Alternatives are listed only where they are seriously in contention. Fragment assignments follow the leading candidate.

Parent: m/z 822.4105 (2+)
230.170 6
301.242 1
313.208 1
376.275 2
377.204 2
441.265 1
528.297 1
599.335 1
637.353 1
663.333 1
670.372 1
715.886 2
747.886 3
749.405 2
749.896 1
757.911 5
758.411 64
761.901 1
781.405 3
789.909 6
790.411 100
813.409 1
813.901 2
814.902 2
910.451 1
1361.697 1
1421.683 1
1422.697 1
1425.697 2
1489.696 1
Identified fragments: 376.275 is y1, 637.353 is y3, 910.451 is y6, 377.204 is b1, 663.333 is b4, 441.265 is b2-CH4SO, 528.297 is b3-CH4SO, 599.335 is b4-CH4SO, 670.372 is b5-CH4SO, 790.411 is precursor-CH4SO++, 813.409 is precursor-H2O++, 813.901 is precursor-NH3++, 230.170 is tag ion
Suggested sequence: (tmt)-M(ox)QSAASGENM(ox)K(tmt)
Match confidence: 90%
PTMs: a TMT 6/10/11-plex tag on the N-terminus, oxidation on M1, oxidation on M10 and a TMT 6/10/11-plex tag on K11
Elemental formula: C60[13C]8H116N16[15N]2O24S2
Precursor error: +0.2 ppm
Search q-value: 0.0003
From protein: sulfate adenylyltransferase (sat, A0A6P1ZKR7)
Location: 418-428
Protein's organism: Oceanidesulfovibrio marinus
Neutral mass: 1642.806 Da
Residues whose order the peaks leave open: Q2-A4, S6-E8, N9-M10

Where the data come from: The sample originates from Oceanidesulfovibrio marinus. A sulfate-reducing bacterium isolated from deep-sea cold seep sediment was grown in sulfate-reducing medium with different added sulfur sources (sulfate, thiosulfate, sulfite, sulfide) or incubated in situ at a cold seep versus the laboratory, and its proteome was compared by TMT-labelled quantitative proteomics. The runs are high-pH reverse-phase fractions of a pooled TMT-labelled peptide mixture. Recorded for this sample: run type: fraction series; strain: CS1; material: cells. Proteolysis: trypsin. MS2 spectra: HCD, acquired on Q Exactive Plus.